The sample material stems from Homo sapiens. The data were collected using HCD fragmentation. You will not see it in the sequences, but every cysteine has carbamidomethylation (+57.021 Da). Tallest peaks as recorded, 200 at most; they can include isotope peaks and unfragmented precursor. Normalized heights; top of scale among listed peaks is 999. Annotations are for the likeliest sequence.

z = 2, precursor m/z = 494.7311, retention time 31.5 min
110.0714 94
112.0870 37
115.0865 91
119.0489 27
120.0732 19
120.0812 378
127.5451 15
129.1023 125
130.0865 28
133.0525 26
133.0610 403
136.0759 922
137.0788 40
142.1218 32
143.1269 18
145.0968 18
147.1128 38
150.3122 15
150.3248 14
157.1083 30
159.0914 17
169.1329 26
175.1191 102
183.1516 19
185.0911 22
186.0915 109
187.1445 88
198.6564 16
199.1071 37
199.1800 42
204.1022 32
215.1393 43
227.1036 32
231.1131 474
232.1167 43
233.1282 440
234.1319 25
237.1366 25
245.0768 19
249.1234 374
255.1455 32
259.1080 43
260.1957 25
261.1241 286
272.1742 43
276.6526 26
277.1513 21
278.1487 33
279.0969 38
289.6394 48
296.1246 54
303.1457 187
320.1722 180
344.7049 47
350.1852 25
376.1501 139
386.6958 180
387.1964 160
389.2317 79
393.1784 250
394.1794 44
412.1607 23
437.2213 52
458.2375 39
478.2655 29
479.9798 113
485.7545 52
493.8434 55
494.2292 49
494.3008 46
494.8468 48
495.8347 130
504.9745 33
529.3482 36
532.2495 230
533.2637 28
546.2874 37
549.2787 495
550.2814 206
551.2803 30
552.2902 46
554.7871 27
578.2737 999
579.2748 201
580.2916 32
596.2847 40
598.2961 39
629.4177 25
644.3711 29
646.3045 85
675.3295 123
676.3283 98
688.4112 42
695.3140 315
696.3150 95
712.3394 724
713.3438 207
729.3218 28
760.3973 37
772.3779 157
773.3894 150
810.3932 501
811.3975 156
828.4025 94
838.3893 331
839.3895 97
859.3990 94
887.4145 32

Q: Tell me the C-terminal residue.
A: Asparagine (N)

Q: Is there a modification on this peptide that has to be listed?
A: No modification to report.

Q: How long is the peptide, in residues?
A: Residues: 7.

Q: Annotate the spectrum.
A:
* 112.0870 = imm(R-NH3)
* 120.0812 = imm(F)
* 133.0610 = y1
* 136.0759 = imm(Y)
* 137.0788 = imm(Y) isotope
* 233.1282 = int(PY-CO)
* 234.1319 = int(PY-CO) isotope
* 249.1234 = a2
* 259.1080 = b2-H2O
* 261.1241 = int(PY)
* 279.0969 = y2-NH3
* 289.6394 = b4-H2O++
* 296.1246 = y2
* 320.1722 = int(YR)
* 376.1501 = y3-NH3
* 393.1784 = y3
* 394.1794 = y3 isotope
* 532.2495 = y4-NH3
* 549.2787 = y4
* 550.2814 = y4 isotope
* 551.2803 = y4 2nd isotope
* 578.2737 = b4-H2O
* 579.2748 = b4-H2O isotope
* 580.2916 = int(YRPY)
* 596.2847 = b4
* 675.3295 = b5-H2O
* 676.3283 = b5-H2O isotope
* 695.3140 = y5-NH3
* 696.3150 = y5-NH3 isotope
* 712.3394 = y5
* 713.3438 = y5 isotope
* 838.3893 = b6-H2O
* 839.3895 = b6-H2O isotope

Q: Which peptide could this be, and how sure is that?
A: EFYRPYN
Estimated probability: 0.99

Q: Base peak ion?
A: You are looking at b4-H2O at m/z 578.2737, which corresponds to the first 4 residues (EFYR), charge 1+ after loss of water.